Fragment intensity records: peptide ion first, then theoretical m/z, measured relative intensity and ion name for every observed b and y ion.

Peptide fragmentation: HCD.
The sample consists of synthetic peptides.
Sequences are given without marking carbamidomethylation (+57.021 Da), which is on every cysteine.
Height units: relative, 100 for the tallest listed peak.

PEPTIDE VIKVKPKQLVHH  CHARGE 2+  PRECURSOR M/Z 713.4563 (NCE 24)
156.077 72 y_1
213.160 6 b_2
293.136 41 y_2
341.255 24 b_3
392.204 8 y_3
440.323 58 b_4
568.418 24 b_5
607.380 67 y_10²⁺
635.922 100 b_11²⁺
663.922 17 y_11²⁺
858.494 96 y_7
986.589 49 y_8
1034.708 10 b_9
1085.658 29 y_9
1133.777 50 b_10
1213.753 13 y_10
1270.836 63 b_11

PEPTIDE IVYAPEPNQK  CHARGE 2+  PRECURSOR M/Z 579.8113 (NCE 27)
213.160 59 b_2
356.685 50 y_6²⁺
376.223 36 b_3
392.203 4 y_7²⁺
447.260 12 b_4
473.735 4 y_8²⁺
486.267 35 y_4
615.310 3 y_5
712.362 100 y_6
783.400 25 y_7
946.463 74 y_8
1045.531 5 y_9

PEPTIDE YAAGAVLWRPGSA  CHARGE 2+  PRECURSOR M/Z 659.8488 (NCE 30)
177.087 2 y_2
235.108 69 b_2
306.145 15 b_3
331.161 23 y_4
363.166 17 b_4
393.716 1 y_7²⁺
434.203 22 b_5
443.251 1 y_8²⁺
487.262 33 y_5
533.272 11 b_6
646.356 5 b_7
673.342 76 y_6
786.426 100 y_7
832.435 1 b_8
885.494 67 y_8
956.531 20 y_9
988.536 13 b_9
1013.553 48 y_10
1084.590 51 y_11
1085.589 22 b_10
1155.627 8 y_12

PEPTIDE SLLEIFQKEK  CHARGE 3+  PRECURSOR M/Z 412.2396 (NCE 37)
147.113 25 y_1
201.123 55 b_2
276.155 13 y_2
314.207 5 b_3
340.192 12 y_5²⁺
396.734 6 y_6²⁺
404.250 76 y_3
443.250 3 b_4
461.256 4 y_7²⁺
532.309 34 y_4
679.377 100 y_5
792.461 52 y_6
921.504 23 y_7

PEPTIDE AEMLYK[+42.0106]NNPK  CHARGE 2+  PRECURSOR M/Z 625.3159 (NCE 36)
147.113 36 y_1
201.087 100 b_2
244.166 35 y_2
332.127 23 b_3
358.208 11 y_3
403.214 4 y_6²⁺
445.212 3 b_4
472.251 29 y_4
642.357 27 y_5
805.420 51 y_6
918.504 20 y_7
1049.545 9 y_8

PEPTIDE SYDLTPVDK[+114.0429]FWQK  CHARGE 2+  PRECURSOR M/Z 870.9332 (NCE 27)
147.113 4 y_1
251.103 6 b_2
275.171 4 y_2
366.130 42 b_3
461.251 3 y_3
479.214 9 b_4
580.261 18 b_5
581.306 20 y_8²⁺
608.319 4 y_4
631.830 6 y_9²⁺
745.886 4 y_11²⁺
850.457 8 y_5
965.484 11 y_6
1064.552 5 y_7
1161.605 100 y_8
1262.653 25 y_9
1490.764 4 y_11

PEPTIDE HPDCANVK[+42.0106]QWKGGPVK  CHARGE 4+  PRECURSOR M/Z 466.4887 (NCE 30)
147.113 44 y_1
229.142 2 y_5²⁺
235.119 36 b_2
246.181 3 y_2
255.592 12 b_4²⁺
291.110 2 b_5²⁺
293.190 3 y_6²⁺
343.234 7 y_3
350.146 15 b_3
390.233 3 y_10³⁺
400.255 6 y_4
450.259 6 y_8²⁺
457.277 45 y_5
510.177 100 b_4
535.311 98 y_9²⁺
581.214 29 b_5
584.846 44 y_10²⁺
641.867 26 y_11²⁺
695.257 30 b_6
771.451 37 y_7
794.325 21 b_7
899.510 19 y_8
1069.615 9 y_9

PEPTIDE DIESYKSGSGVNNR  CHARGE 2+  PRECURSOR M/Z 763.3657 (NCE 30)
229.118 33 b_2
358.161 21 b_3
403.205 8 y_3
445.193 21 b_4
459.741 17 y_9²⁺
541.273 12 y_10²⁺
559.295 8 y_5
584.789 33 y_11²⁺
646.327 8 y_6
649.310 38 y_12²⁺
703.348 38 y_7
705.852 17 y_13²⁺
790.380 100 y_8
823.383 8 b_7
918.475 50 y_9
1081.538 17 y_10
1168.571 17 y_11
1297.613 8 y_12

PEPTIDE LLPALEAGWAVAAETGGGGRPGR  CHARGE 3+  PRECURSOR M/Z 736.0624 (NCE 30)
227.175 13 b_2
329.193 4 y_3
395.265 4 b_4
407.718 3 y_9²⁺
507.757 1 y_11²⁺
543.276 8 y_12²⁺
592.810 9 y_13²⁺
628.329 21 y_14²⁺
721.368 16 y_15²⁺
749.879 57 y_16²⁺
785.398 63 y_17²⁺
814.428 3 y_9
849.919 71 y_18²⁺
906.461 64 y_19²⁺
941.980 31 y_20²⁺
943.470 4 y_10
990.506 100 y_21²⁺

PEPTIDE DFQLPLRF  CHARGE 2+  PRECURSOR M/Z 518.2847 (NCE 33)
166.086 2 y_1
263.103 23 b_2
266.666 13 y_4²⁺
322.187 5 y_2
391.161 28 b_3
435.271 3 y_3
504.245 3 b_4
532.324 100 y_4
645.408 37 y_5
773.467 24 y_6

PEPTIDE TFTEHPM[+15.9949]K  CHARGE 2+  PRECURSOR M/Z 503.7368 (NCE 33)
147.113 33 y_1
249.123 39 b_2
294.148 14 y_2
379.679 10 y_6²⁺
391.201 98 y_3
453.213 17 y_7²⁺
528.260 27 y_4
616.273 8 b_5
657.302 16 y_5
758.350 100 y_6
905.419 12 y_7

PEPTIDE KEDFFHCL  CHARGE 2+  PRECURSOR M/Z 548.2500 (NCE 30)
132.102 14 y_1
258.145 10 b_2
292.133 100 y_2
373.172 16 b_3
402.687 28 b_6²⁺
429.191 62 y_3
482.703 45 b_7²⁺
520.240 8 b_4
576.260 18 y_4
667.309 22 b_5
723.328 18 y_5
804.367 71 b_6
838.355 44 y_6
967.398 52 y_7

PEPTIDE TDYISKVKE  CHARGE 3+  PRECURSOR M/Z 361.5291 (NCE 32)
148.060 30 y_1
217.082 14 b_2
276.155 75 y_2
295.679 6 y_5²⁺
352.221 7 y_6²⁺
375.224 40 y_3
433.753 5 y_7²⁺
503.319 20 y_4
590.351 100 y_5
703.435 36 y_6